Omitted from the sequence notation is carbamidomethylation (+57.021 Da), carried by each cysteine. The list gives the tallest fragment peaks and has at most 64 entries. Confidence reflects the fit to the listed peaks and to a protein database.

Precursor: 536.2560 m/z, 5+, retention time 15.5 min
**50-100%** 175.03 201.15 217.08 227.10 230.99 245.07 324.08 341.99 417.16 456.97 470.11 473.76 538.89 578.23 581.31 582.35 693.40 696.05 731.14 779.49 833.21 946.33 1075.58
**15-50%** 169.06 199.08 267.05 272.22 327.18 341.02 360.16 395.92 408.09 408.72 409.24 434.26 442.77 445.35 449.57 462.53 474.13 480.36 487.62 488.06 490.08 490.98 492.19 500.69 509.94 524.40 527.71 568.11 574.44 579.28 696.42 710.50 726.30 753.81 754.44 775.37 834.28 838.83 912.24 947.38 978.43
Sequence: LPEHPEGGEPEDDEAPAKGKFNWK [0.90]
PTMs: none; Monoisotopic mass: 2676.2456 Da; Precursor error: -0.7 ppm; Explained intensity: 16%; Bond coverage: 5 of 23; From protein: Cell growth-regulating nucleolar protein (LYAR, Q9NX58); Residues: 289-312; Precursor neutral mass: 2676.244 Da; Order not shown by the fragments: L1-E9, P10-E11, D13-A15, P16-K18, G19-K24
Peak identities: 473.76 [b9²⁺] | 946.33 [b9] | 1075.58 [y9] | 696.05 [y12²⁺] | 779.49 [y6] | 947.38 [b9 iso1] | 753.81 [y13²⁺] | 978.43 [y8 or b19²⁺]

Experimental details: The sample under study is from Homo sapiens. Digestion of the proteins employed trypsin. The mass spectrometer used was Orbitrap Fusion Lumos, with HCD as the fragmentation method. Fragments were measured at unit resolution, so match them within 0.5 m/z.